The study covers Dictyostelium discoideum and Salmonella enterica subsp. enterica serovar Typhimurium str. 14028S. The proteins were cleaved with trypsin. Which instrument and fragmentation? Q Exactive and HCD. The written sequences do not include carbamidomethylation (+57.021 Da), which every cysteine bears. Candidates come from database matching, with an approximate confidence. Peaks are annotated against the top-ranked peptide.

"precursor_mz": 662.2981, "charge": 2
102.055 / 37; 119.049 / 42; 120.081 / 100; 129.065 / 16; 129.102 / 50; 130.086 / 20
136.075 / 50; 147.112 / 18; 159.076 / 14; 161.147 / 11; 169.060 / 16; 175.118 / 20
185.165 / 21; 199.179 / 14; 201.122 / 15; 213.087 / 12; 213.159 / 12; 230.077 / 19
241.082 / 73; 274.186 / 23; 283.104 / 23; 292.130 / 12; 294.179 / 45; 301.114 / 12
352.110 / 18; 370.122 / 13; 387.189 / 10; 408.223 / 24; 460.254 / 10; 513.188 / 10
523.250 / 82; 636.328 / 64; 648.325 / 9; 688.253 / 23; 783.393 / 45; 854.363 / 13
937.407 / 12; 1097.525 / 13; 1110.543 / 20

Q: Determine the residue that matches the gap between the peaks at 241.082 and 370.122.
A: The gap is 129.040, which matches glutamate (E), residue mass 129.043.

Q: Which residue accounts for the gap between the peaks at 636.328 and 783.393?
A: The step is 147.065; phenylalanine (F) has residue mass 147.068 and matches it.

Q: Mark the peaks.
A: {"102.055": "E immonium", "120.081": "F immonium", "129.102": "y1-18", "130.086": "y1-17", "147.112": "y1", "213.087": "a2", "230.077": "internal DN", "241.082": "b2", "283.104": "internal EGN-18", "294.179": "y2", "301.114": "internal EGN", "352.110": "b3-18", "370.122": "b3", "408.223": "y3", "523.250": "y4", "636.328": "y5", "688.253": "b6", "783.393": "y6"}

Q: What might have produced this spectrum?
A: [Gln->pyro-Glu]-QEEGNFIDNFK
Conf.: 0.99

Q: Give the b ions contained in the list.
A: b2, b3 and b6.

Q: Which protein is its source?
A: Vesicle-fusing ATPase (nsfA, Q75JI3, Dictyostelium discoideum), residues 717 to 727.

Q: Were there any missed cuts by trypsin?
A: The peptide contains none.